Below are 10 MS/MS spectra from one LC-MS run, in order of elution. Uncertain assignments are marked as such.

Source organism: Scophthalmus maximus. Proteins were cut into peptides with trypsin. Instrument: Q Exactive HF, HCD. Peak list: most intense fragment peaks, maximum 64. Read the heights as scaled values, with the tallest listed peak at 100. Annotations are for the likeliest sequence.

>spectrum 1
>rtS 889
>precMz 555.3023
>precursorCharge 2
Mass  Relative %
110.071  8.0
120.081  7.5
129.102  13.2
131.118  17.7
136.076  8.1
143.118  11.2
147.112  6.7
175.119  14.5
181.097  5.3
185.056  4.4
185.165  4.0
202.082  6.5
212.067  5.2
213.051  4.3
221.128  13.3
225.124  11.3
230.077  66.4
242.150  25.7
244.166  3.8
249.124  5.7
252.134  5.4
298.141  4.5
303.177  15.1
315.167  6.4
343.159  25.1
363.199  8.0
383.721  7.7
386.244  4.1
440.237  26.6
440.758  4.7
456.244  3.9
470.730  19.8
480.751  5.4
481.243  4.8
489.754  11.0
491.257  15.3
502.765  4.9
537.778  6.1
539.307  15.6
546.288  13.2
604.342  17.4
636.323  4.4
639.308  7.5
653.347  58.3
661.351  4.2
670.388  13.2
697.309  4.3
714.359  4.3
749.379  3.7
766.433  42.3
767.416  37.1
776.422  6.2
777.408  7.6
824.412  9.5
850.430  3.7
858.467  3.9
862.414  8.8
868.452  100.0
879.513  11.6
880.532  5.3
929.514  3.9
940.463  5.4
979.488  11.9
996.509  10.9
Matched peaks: 175.119 y_1 | 303.177 y_3 | 440.237 y_4 | 539.307 y_5 | 653.347 y_6 | 766.433 y_7 | 383.721 y_7(2+) | 879.513 y_8 | 230.077 b_2 | 343.159 b_3 | 456.244 b_4 | 636.323 y_6-NH3 | 212.067 b_2-H2O | 213.051 b_2-NH3 | 202.082 a_2 | 315.167 a_3 | 546.288 p-NH3(2+) | 110.071 H immonium
Likeliest peptide: DNLLNVHGAR via the M+1 peak
Assignment confidence: strong
Competing matches: nothing close
Modified residues: none
Molecular formula: C46H77N17O15
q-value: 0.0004
Residues the ladder does not order: D1-N2, G8-A9

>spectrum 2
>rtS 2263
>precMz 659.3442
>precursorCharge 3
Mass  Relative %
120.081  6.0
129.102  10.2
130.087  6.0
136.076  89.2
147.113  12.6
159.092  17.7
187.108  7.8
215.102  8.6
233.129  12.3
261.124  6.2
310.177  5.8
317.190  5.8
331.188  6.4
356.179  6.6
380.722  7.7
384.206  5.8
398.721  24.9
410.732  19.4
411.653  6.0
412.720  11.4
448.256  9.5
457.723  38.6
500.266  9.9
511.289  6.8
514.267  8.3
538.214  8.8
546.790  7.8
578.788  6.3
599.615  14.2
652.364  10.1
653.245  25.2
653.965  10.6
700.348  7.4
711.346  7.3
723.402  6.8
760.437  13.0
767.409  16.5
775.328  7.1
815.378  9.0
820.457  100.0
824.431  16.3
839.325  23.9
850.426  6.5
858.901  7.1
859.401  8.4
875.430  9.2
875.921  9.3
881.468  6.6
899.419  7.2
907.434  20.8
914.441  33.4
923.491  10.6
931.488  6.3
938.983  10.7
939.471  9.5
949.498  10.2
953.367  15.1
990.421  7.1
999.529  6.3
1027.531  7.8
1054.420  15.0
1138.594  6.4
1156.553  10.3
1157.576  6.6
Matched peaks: 147.113 y_1 | 310.177 y_2 | 652.364 y_5 | 723.402 y_6 | 820.457 y_7 | 410.732 y_7(2+) | 949.498 y_8 | 881.468 y_15(2+) | 938.983 y_16(2+) | 215.102 b_2 | 767.409 b_7 | 384.206 b_7(2+) | 914.441 b_8 | 457.723 b_8(2+) | 1027.531 b_9 | 514.267 b_9(2+) | 1156.553 b_10 | 578.788 b_10(2+) | 129.102 y_1-H2O | 130.087 y_1-NH3 | 931.488 y_8-H2O | 187.108 a_2 | 999.529 a_9 | 511.289 PATLQ internal | 136.076 Y immonium
Likeliest peptide: VN(deam)GRPLEM(ox)IEPATLQYK
Assignment confidence: very strong
Competing matches: nothing close
Modified residues: deamidation on N2 and oxidation on M8
Molecular formula: C87H142N22O28S
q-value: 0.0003
Residues the ladder does not order: G3-E7, T13-Q15

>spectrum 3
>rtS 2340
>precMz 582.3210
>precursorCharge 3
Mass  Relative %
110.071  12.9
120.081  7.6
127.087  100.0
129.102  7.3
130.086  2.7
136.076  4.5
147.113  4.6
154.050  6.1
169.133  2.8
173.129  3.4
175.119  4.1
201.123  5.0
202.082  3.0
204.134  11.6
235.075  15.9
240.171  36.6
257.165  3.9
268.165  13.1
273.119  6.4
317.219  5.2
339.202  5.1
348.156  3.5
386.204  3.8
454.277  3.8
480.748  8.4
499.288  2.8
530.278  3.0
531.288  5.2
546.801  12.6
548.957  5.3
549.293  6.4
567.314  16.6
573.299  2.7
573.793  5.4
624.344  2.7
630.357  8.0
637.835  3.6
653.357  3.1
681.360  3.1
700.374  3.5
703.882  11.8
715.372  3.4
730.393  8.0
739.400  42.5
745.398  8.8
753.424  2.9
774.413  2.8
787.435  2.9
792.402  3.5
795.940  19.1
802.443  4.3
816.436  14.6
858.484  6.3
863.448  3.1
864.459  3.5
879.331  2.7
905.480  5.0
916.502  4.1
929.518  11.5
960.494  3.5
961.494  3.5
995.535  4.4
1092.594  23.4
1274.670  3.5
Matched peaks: 147.113 y_1 | 530.278 y_4 | 730.393 y_6 | 916.502 y_8 | 1274.670 y_12 | 637.835 y_12(2+) | 681.360 y_13(2+) | 774.413 y_15(2+) | 548.957 y_16(3+) | 715.372 b_8 | 129.102 y_1-H2O | 130.086 y_1-NH3 | 753.424 y_7-CH4SO | 169.133 a_2 | 110.071 H immonium | 549.293 y_16(3+)+i
Likeliest peptide: VPSVSSSALVSSLHM(ox)VK via the M+1 peak
Assignment confidence: moderate
Competing matches: nothing close

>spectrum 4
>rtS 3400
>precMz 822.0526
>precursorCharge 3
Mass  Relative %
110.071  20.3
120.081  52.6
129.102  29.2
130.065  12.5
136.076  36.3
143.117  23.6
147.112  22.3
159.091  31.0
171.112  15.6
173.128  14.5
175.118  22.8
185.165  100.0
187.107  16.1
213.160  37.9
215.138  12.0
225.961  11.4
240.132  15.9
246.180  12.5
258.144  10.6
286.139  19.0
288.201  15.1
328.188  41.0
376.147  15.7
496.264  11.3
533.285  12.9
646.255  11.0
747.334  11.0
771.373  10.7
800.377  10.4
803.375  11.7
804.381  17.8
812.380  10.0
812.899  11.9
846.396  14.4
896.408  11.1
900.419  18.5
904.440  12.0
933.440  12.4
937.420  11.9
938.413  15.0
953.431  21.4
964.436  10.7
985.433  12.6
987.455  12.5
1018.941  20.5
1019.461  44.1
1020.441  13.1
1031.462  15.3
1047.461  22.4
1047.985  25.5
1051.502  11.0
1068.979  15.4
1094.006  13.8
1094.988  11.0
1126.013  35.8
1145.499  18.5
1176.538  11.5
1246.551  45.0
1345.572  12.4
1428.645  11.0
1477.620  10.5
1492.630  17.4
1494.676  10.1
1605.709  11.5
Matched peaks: 147.112 y_1 | 246.180 y_2 | 1345.572 y_11 | 803.375 y_13(2+) | 896.408 y_15(2+) | 953.431 y_16(2+) | 1018.941 y_17(2+) | 1126.013 y_19(2+) | 213.160 b_2 | 328.188 b_3 | 129.102 y_1-H2O | 771.373 y_13-CH4SO(2+) | 185.165 a_2 | 110.071 H immonium | 120.081 F immonium
Likeliest peptide: IVDVMNDAIFDEDHDEM(ox)VIVK via the M+1 peak
Assignment confidence: strong
Competing matches: nothing close
Modified residues: oxidation on M17
Molecular formula: C106H167N25O38S2
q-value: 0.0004
Residues the ladder does not order: I1-V2, D7-A8, I9-F10, D11-I19

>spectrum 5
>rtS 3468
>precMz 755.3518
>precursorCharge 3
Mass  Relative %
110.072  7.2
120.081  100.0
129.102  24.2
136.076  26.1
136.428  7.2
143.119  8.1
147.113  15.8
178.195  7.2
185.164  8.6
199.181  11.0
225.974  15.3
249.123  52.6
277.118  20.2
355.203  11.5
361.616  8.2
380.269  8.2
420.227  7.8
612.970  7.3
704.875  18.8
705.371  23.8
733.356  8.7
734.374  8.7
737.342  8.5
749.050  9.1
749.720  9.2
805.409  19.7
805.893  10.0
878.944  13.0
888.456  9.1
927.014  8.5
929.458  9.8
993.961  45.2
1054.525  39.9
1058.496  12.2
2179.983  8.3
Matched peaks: 147.113 y_1 | 420.227 y_3 | 1054.525 y_9 | 704.875 y_12(2+) | 805.409 y_14(2+) | 878.944 y_15(2+) | 993.961 y_17(2+) | 1058.496 y_18(2+) | 277.118 b_2 | 129.102 y_1-H2O | 249.123 a_2 | 120.081 F immonium | 705.371 y_12(2+)+i
Likeliest peptide: FEDDFSNPEKPFSFGVC(cam)IK via the M+1 peak
Assignment confidence: strong
Competing matches: nothing close
Modified residues: carbamidomethylation on C17
Molecular formula: C104H147N23O32S
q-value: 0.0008
Residues the ladder does not order: S6-N7, P8-K10, P11-V16, C17-I18

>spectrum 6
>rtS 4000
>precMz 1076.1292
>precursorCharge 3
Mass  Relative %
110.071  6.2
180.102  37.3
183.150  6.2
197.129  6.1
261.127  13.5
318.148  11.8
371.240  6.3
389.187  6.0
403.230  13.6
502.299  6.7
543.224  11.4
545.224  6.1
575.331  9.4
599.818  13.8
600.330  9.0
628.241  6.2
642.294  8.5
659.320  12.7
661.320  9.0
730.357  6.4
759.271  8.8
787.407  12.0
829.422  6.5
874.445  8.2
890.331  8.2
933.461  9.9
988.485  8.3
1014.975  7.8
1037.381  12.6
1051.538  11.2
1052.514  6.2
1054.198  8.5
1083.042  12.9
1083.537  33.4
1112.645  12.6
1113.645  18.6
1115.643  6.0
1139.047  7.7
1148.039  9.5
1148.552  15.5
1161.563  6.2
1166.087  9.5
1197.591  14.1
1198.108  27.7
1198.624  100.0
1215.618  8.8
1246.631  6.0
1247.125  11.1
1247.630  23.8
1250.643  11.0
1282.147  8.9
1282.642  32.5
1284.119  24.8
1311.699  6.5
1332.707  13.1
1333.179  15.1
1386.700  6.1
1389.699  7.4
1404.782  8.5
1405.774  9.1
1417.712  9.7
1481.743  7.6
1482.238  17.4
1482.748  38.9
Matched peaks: 371.240 y_3 | 575.331 y_5 | 787.407 y_7 | 874.445 y_8 | 988.485 y_9 | 1198.624 y_11 | 599.818 y_11(2+) | 1311.699 y_12 | 1014.975 y_18(2+) | 628.241 b_5 | 759.271 b_6 | 890.331 b_7 | 1037.381 b_8 | 1083.537 y_10-H2O | 110.071 H immonium
Likeliest peptide: THEEMMMFC(cam)PDC(cam)PTM(ox)IPLNSPDGFPVR via the M+1 peak
Assignment confidence: strong
Competing matches: nothing close
Modified residues: carbamidomethylation on C9, carbamidomethylation on C12 and oxidation on M15
Molecular formula: C137H209N35O43S6
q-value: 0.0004
Residues the ladder does not order: T1-M5, P10-M15, P17-L18, P21-D22, G23-F24, P25-R27

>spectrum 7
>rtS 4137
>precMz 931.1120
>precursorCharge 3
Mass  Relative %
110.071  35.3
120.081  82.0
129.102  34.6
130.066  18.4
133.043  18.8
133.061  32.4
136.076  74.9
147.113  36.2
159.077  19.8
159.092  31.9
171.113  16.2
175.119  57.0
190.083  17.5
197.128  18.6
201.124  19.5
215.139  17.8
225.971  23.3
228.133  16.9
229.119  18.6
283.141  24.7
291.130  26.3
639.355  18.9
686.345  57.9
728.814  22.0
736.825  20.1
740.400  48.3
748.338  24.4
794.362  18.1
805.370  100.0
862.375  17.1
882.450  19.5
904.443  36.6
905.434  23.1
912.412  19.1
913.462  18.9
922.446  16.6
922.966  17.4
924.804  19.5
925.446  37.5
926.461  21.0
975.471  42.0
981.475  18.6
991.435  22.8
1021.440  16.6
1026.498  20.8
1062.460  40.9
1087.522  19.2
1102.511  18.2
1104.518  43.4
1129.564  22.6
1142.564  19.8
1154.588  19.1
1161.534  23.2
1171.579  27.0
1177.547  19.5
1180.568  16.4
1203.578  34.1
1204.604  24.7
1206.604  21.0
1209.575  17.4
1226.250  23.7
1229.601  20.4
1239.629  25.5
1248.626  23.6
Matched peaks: 175.119 y_1 | 748.338 y_6 | 805.370 y_7 | 904.443 y_8 | 975.471 y_9 | 1104.518 y_10 | 1203.578 y_11 | 639.355 b_6 | 740.400 b_7 | 228.133 AVG internal | 120.081 F immonium | 133.043 C(cam) immonium
Likeliest peptide: LPSPPFTPGM(ox)EC(cam)SGLVEAVGEEVTDR via the M+1 peak
Assignment confidence: weak
Competing matches: LPSPPFTP(ox)GMEC(cam)SGLVEAVGEEVTDR via the M+1 peak (very weak)

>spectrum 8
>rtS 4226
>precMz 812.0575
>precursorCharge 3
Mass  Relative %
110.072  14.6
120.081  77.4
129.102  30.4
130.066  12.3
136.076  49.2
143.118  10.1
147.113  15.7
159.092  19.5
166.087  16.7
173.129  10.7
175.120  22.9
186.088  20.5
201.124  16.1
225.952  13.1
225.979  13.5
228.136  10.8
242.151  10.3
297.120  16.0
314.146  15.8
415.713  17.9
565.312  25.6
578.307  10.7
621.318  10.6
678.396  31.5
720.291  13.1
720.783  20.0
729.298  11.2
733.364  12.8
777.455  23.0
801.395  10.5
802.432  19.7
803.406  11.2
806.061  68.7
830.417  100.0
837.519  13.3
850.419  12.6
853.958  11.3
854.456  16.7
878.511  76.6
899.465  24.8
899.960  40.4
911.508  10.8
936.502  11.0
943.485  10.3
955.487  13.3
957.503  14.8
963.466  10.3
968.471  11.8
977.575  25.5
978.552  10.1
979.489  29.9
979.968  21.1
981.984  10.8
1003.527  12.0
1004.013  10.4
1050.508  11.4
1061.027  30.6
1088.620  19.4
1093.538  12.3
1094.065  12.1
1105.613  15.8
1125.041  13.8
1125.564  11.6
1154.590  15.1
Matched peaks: 175.120 y_1 | 565.312 y_5 | 678.396 y_6 | 777.455 y_7 | 878.511 y_8 | 977.575 y_9 | 899.465 y_16(2+) | 979.489 y_17(2+) | 1061.027 y_18(2+) | 1125.041 y_19(2+) | 186.088 b_2 | 314.146 b_3 | 1088.620 y_10-NH3 | 297.120 b_3-NH3 | 806.061 p-H2O(3+) | 228.136 AGV internal | 136.076 Y immonium | 899.960 y_16(2+)+i
Likeliest peptide: QGQYC(cam)PMAIEEQVTVIYAGVR and a sodium ion in place of a proton (+21.982 Da), position not fixed by the fragments
Assignment confidence: strong
Competing matches: nothing close

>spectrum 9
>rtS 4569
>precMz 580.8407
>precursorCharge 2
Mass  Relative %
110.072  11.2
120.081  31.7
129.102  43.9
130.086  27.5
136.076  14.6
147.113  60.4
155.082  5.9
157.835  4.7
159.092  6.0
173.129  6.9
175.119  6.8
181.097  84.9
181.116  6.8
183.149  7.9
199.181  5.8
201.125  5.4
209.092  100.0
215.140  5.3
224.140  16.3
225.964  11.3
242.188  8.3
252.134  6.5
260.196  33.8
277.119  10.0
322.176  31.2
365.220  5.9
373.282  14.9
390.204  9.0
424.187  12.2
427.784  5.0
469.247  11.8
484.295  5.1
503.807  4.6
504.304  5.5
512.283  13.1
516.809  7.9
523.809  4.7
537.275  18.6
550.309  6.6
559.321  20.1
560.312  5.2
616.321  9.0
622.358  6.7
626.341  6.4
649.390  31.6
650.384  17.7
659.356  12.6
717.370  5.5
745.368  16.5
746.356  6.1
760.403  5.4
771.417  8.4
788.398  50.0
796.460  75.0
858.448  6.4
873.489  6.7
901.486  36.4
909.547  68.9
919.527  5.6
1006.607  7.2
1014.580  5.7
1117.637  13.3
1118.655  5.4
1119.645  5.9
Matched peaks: 147.113 y_1 | 260.196 y_2 | 373.282 y_3 | 649.390 y_5 | 796.460 y_6 | 909.547 y_7 | 1006.607 y_8 | 503.807 y_8(2+) | 155.082 b_2 | 252.134 b_3 | 365.220 b_4 | 512.283 b_5 | 659.356 b_6 | 788.398 b_7 | 901.486 b_8 | 1014.580 b_9 | 129.102 y_1-H2O | 130.086 y_1-NH3 | 242.188 y_2-H2O | 224.140 a_3 | 484.295 a_5 | 760.403 a_7 | 873.489 a_8 | 181.097 T(-h2o)P internal | 277.119 FE internal | 390.204 FEI internal | 424.187 FFE internal | 537.275 LFFE internal | 120.081 F immonium
Likeliest peptide: AT(-h2o)PLFFEILK
Assignment confidence: strong
Competing matches: nothing close
Modified residues: dehydration on T2
Molecular formula: C59H89N11O13
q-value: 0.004
Residues the ladder does not order: A1-T2

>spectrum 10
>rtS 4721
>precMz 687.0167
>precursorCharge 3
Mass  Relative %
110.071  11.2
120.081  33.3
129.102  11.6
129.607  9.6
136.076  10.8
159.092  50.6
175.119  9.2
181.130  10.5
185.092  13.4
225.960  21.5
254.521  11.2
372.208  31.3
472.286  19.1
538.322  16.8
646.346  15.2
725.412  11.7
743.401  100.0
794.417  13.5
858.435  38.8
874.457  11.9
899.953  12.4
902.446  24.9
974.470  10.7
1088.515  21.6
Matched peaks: 175.119 y_1 | 472.286 y_4 | 646.346 y_6 | 743.401 y_7 | 372.208 y_7(2+) | 858.435 y_8 | 538.322 b_5 | 902.446 b_8 | 1088.515 b_9 | 185.092 PS internal | 120.081 F immonium | 159.092 W immonium
Likeliest peptide: PVLLDC(cam)GFWLDPSSPLSR
Assignment confidence: strong
Competing matches: nothing close
Modified residues: carbamidomethylation on C6
Molecular formula: C94H143N23O27S
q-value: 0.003
Residues the ladder does not order: P1-D5, C6-F8, P15-S17